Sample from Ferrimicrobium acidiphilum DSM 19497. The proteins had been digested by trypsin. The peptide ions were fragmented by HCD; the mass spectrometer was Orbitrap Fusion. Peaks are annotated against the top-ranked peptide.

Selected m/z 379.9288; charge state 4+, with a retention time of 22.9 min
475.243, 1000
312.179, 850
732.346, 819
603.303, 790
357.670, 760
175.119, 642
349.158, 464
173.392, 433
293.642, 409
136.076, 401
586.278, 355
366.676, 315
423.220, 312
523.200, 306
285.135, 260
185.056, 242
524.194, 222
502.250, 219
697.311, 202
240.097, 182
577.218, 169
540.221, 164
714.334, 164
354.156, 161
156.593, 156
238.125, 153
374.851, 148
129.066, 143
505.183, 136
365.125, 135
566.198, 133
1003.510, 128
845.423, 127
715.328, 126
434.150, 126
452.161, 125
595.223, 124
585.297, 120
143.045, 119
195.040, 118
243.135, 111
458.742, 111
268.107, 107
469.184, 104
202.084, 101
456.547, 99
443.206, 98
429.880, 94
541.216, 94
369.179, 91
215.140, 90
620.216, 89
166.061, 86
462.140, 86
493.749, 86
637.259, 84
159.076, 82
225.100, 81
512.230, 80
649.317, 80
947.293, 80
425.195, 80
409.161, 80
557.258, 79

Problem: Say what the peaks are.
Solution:
175.119  y(1) +R
312.179  y(2) +H
156.593  y(2)^2
475.243  y(3) +Y
238.125  y(3)^2
603.303  y(4) +Q
732.346  y(5) +E
366.676  y(5)^2
845.423  y(6) +I
423.220  y(6)^2
458.742  y(7)^2 +A
1003.510  y(8) +S
502.250  y(8)^2
429.880  y(10)^3 +FH
586.278  y(4)-NH3
293.642  y(4)-NH3^2
714.334  y(5)-H2O
357.670  y(5)-H2O^2
202.084  a(2)
159.076  int SA
215.140  int IE-CO
225.100  int HS
243.135  int IE
285.135  int FH
443.206  int FHSA
136.076  imm(Y)

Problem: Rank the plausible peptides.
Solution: DNFHSAIEQYHR (0.99)

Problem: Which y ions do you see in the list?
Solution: y1, y2, y3, y4, y5, y6, y7, y8 and y10.

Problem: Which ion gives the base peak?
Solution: What appears at m/z 475.243 is y(3), namely the last 3 residues (YHR), charge 1+.

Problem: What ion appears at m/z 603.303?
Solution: The ion y(4) gives the peak at m/z 603.303; it corresponds to the last 4 residues (QYHR), charge 1+.

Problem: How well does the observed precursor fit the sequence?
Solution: We calculate m/z 379.9286, so the error is +0.4 ppm.